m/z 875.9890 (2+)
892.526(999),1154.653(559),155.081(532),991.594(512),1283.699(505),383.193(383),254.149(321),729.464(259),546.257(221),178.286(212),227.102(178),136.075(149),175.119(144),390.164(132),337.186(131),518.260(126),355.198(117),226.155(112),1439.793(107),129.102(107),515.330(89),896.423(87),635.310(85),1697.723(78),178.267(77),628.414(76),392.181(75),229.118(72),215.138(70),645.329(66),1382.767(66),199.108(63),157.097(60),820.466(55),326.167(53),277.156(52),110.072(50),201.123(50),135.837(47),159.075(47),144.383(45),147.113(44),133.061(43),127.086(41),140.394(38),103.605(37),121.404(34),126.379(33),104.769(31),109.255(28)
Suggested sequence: LTPGVEYVYTIQVLR
Reliability: 99%
Other contenders: none found
Modified residues: none
Theoretical neutral mass: 1749.9665 Da
Explained intensity: 74%
Backbone bonds with an ion: 11 of 14
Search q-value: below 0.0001
Protein: Fibronectin (FN1, P02751)
Protein positions: 1143-1157
Organism: Homo sapiens
Neutral mass: 1749.963 Da
Specificity: one end was not made by the enzyme
Explained peaks:
- 127.09: internal-PG-CO
- 129.10: internal-GV-CO
- 136.08: imm. Y
- 155.08: internal-PG
- 157.10: internal-GV
- 175.12: y1
- 199.11: internal-TP
- 201.12: internal-VE-CO
- 215.14: b2
- 229.12: internal-VE
- 254.15: internal-PGV
- 355.20: internal-TPGV
- 383.19: internal-PGVE
- 392.18: internal-VEY
- 515.33: y4
- 546.26: internal-PGVEY
- 628.41: y5
- 729.46: y6
- 892.53: y7
- 991.59: y8
- 1154.65: y9
- 1283.70: y10
- 1382.77: y11
- 1439.79: y12

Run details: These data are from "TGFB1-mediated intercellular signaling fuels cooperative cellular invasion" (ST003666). Sample source (organism): Homo sapiens. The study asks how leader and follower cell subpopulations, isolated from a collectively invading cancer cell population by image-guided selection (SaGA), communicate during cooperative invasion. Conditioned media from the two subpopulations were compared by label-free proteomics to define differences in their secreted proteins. Conditioned media from leader and follower cultures; label-free LC-MS/MS proteomics on Orbitrap Fusion Lumos, searched against human UniProtKB/Swiss-Prot. Recorded for this sample: material: conditioned medium; strain: leader subpopulation. Proteolytic enzyme: trypsin. Measured on Thermo Orbitrap Fusion Lumos Tribrid (HCD).